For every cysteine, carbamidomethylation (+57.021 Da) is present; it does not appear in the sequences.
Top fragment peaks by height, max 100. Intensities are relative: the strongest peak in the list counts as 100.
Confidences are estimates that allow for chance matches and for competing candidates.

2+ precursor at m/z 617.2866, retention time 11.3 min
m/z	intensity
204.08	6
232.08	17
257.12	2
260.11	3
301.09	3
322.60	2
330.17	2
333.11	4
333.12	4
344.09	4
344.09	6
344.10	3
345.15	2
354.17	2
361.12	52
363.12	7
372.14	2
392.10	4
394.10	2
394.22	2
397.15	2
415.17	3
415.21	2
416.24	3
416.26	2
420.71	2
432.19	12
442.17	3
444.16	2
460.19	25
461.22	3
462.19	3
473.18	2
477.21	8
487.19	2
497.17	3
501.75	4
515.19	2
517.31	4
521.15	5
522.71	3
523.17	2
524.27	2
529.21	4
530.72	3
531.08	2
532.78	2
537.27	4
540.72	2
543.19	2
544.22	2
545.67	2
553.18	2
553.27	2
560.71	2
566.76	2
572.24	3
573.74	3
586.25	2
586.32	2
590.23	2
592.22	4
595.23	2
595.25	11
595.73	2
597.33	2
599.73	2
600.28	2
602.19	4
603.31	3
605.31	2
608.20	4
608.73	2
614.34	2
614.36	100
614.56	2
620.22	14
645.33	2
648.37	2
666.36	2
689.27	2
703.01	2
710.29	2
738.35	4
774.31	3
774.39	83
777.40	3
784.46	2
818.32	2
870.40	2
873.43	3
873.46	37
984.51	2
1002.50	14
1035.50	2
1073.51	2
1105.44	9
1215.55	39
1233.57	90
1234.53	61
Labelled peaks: 204.08 (a2+), 232.08 (b2+), 333.12 (a3+), 361.12 (b3+), 416.26 (y4+), 432.19 (a4+), 460.19 (b4+), 501.75 (y9++), 517.31 (y5+), 537.27 (y10++), 592.22 (a5+), 597.33 (y6-NH3+), 614.36 (y6+), 620.22 (b5+), 774.39 (y7+), 818.32 (b7+), 873.46 (y8+), 984.51 (y9-H2O+), 1002.50 (y9+), 1233.57 (precursor+)
Peptide call: CAEVCPTGAIR
Conf.: very strong
Modifications: only the fixed ones
Elemental formula: C49H84N16O17S2
Precursor mass error: -4.5 ppm
Explained intensity: 60%
Backbone bonds with an ion: 7 of 10
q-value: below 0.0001
Source protein: 4Fe-4S ferredoxin iron-sulfur binding domain protein (Amuc_0962, B2UQQ9)
Neutral mass: 1232.559 Da
Order not fixed by the main ion series: G8-R11

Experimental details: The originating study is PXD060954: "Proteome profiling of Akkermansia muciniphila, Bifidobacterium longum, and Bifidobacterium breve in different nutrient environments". Derived from Akkermansia muciniphila ATCC BAA-835. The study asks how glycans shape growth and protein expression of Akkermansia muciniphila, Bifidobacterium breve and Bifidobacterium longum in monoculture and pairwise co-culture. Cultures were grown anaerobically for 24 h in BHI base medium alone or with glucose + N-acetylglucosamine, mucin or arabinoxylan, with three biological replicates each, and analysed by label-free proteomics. Sample conditions: strain: ATCC BAA-835; treatment: monoculture; medium: BHI base medium; material: cell pellet; time: 24 h. Protein digestion was performed with trypsin. Recorded on timsTOF Pro.